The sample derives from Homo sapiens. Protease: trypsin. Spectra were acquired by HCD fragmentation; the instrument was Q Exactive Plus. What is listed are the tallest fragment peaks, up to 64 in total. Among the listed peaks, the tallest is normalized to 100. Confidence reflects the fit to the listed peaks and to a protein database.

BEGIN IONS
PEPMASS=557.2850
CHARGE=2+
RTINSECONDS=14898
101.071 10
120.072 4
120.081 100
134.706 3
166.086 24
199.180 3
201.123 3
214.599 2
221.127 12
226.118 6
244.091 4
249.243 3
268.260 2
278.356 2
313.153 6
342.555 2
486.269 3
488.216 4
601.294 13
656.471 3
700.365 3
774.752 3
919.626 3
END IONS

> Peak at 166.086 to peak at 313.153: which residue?
It works out to 147.067, which fits phenylalanine (F) (residue mass 147.068).

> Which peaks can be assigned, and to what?
F immonium 120.08; y1 166.09; b5 601.29; Q immonium 101.07; int. PQ 226.12; y2 313.15; b4 488.22; b6 700.37; int. VT 201.12; int. PQFL 486.27

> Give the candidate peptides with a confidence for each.
* DPQFLVTFF, probability 0.99

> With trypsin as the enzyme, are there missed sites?
It has none.

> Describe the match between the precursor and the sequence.
The error is +1.1 ppm relative to the theoretical m/z of 557.2844.